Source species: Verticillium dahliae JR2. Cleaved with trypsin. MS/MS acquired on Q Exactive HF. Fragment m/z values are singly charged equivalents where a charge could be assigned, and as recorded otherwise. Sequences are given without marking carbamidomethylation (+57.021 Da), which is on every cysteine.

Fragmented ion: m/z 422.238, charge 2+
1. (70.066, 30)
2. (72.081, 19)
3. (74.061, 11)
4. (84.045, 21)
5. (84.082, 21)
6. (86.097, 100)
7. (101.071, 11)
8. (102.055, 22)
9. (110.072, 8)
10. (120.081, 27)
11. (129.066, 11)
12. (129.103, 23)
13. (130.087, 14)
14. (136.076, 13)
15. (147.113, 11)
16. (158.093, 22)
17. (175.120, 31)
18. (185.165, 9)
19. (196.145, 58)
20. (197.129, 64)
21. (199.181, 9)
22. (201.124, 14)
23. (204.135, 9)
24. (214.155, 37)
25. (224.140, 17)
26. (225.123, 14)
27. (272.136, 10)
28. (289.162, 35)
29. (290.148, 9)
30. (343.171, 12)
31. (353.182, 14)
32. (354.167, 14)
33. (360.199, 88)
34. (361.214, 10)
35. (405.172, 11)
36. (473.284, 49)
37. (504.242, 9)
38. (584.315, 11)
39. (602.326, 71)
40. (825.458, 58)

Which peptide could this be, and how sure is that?
  QIEIAGGR [0.99]

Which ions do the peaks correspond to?
- imm. E-H2O, 84.045
- imm. L/I, 86.097
- a1, 101.071
- imm. E, 102.055
- internal-AG, 129.066
- y1-NH3, 158.093
- y1, 175.120
- a2, 214.155
- b2-H2O, 224.140
- b2-NH3, 225.123
- y3-NH3, 272.136
- y3, 289.162
- y4-NH3, 343.171
- b3-H2O, 353.182
- b3-NH3, 354.167
- y4, 360.199
- y5, 473.284
- y6-H2O, 584.315
- y6, 602.326